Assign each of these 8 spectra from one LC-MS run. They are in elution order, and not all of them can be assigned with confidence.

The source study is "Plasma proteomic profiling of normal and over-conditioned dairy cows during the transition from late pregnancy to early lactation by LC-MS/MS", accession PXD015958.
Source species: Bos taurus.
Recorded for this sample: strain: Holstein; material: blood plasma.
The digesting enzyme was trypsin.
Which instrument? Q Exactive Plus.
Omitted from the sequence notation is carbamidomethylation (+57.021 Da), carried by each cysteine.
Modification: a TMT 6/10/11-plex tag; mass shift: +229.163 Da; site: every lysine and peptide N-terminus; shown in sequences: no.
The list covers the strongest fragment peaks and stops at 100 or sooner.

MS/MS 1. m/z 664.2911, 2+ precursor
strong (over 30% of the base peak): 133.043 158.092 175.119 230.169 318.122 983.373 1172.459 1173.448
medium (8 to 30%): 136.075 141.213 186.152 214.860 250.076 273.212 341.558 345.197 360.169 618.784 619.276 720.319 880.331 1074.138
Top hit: DCNTCICR
Probability correct: 70%
Lower-ranked matches: -
Labelled peaks:
y1: 175.119
y7: 983.373
b1: 345.197
b3: 619.276
b4: 720.319
y1-NH3: 158.092
y2-NH3: 318.122
imm. C(cam): 133.043
whole tag: 230.169

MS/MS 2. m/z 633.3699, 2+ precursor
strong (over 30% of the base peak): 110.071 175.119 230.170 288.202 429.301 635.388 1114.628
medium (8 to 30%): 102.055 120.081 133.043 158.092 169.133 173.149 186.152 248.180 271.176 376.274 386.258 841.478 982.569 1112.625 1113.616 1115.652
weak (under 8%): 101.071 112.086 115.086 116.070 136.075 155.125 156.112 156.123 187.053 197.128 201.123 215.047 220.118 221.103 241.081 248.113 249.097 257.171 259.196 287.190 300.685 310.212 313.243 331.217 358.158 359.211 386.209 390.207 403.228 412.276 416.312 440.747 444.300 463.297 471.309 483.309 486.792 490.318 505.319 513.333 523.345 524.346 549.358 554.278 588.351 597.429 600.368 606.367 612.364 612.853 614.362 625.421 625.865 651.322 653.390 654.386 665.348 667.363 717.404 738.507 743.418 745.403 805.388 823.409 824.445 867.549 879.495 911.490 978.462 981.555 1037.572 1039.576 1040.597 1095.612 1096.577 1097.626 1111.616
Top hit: no reliable match

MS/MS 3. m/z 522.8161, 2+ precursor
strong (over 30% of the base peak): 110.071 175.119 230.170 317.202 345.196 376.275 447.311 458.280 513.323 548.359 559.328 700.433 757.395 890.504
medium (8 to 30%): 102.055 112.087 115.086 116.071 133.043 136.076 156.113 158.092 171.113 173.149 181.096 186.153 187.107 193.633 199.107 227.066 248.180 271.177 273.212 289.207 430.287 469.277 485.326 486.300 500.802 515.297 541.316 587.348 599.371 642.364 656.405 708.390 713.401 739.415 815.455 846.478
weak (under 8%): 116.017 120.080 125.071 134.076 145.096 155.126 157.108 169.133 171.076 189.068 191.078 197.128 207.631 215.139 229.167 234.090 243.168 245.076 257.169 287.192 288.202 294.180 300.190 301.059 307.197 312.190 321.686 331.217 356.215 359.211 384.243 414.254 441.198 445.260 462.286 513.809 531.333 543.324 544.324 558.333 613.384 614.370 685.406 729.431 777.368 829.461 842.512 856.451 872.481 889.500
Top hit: DITPTLR
Probability correct: 35%
Lower-ranked matches: -
Labelled peaks:
y1: 175.119
y2: 288.202
y4: 486.300
y5: 587.348
y5 2+: 294.180
y6: 700.433
b1: 345.196
b2: 458.280
b3: 559.328
y1-H2O: 157.108
y1-NH3: 158.092
y2-NH3: 271.177
y4-NH3: 469.277
b3-H2O: 541.316
b5-H2O: 739.415
a1: 317.202
a2: 430.287
a3: 531.333
precursor-H2O 2+: 513.809
internal ITP: 312.190
imm. R-NH3: 112.087
whole tag: 230.170

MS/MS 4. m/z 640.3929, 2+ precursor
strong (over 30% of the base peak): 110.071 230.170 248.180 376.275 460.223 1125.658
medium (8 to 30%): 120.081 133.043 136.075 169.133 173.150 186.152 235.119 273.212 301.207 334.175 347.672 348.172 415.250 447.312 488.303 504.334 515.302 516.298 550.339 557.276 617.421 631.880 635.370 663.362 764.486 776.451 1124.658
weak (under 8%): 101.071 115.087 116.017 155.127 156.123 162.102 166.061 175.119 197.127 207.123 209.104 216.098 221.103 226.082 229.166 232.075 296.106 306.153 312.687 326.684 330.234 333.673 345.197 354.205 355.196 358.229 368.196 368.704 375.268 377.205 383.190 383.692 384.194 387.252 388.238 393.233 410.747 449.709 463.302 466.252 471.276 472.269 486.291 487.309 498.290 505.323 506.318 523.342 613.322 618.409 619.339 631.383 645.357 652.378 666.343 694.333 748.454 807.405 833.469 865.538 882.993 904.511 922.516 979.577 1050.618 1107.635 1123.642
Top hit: ANTFLGAK
Probability correct: 95%
Lower-ranked matches: -
Modified residues: only the fixed ones | Formula: C53[13C]8H100N12[15N]2O15 | Matched intensity: 39% | Stretches of unproven order: none
Labelled peaks:
y1: 376.275
y2: 447.312
y3: 504.334
y4: 617.421
y5: 764.486
y6: 865.538
y7: 979.577
b1: 301.207
b2: 415.250
b3: 516.298
b4: 663.362
b5: 776.451
b6: 833.469
b7: 904.511
y3-NH3: 487.309
b3-H2O: 498.290
b4-H2O: 645.357
a1: 273.212
a2: 387.252
a3: 488.303
a4: 635.370
a5: 748.454
precursor-H2O 2+: 631.383
precursor-NH3 2+: 631.880
imm. F: 120.081
whole tag: 230.170

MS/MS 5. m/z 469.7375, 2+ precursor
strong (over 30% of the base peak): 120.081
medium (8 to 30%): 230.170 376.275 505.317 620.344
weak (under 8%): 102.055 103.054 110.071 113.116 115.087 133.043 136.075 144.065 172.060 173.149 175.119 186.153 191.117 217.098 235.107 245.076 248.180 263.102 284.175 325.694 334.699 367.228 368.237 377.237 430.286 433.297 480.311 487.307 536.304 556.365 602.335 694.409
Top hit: no reliable match

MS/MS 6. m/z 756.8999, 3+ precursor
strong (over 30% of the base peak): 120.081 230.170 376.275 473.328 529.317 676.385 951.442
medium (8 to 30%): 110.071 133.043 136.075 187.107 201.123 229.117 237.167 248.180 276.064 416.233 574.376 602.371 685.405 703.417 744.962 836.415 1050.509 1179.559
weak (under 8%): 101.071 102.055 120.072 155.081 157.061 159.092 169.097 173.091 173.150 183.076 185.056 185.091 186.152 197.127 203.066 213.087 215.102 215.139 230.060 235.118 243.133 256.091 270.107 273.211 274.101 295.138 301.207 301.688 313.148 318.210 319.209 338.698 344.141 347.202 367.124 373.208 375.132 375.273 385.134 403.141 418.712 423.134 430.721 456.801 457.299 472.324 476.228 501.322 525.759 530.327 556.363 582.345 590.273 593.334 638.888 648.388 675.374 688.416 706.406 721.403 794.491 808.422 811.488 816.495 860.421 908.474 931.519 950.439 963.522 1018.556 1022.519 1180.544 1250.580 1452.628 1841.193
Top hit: not identified

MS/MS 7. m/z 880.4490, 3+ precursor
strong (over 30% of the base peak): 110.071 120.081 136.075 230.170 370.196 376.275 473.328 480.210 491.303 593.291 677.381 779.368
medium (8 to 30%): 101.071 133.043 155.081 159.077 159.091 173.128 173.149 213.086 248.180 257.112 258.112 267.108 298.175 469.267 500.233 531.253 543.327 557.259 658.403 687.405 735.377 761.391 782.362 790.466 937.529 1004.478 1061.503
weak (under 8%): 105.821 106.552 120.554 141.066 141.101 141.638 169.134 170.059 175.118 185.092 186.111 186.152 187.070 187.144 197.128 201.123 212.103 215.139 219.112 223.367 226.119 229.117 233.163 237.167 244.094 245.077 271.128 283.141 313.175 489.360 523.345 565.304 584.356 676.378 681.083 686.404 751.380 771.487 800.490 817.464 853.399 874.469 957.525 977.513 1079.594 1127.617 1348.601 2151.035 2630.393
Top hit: no peptide assigned

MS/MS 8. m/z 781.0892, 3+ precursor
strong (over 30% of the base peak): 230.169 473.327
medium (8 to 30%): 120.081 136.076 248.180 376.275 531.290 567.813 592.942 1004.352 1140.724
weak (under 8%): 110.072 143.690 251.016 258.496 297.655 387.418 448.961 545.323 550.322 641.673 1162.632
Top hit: no confident match